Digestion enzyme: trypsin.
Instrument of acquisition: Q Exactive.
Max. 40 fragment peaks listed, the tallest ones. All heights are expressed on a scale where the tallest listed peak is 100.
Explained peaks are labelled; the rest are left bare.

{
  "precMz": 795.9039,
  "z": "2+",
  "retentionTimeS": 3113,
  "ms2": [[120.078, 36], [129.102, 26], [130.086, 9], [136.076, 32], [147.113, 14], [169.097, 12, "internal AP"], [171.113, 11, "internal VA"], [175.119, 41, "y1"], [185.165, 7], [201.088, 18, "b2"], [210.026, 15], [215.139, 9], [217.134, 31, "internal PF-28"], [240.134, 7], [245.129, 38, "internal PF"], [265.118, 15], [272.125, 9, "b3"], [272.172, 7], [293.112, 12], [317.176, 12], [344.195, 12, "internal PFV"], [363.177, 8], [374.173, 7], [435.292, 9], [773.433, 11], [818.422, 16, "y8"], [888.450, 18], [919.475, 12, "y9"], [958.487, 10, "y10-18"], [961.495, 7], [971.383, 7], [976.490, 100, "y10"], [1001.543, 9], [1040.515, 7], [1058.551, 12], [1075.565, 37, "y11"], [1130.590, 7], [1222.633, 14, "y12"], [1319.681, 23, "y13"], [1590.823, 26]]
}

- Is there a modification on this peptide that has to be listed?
  Negative.

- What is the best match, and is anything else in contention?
  AEAPFVGTGMEGVVAR (confidence 99%)

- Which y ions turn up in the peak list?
  y1, y8, y9, y10, y11, y12 and y13.

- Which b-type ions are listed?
  b2 and b3.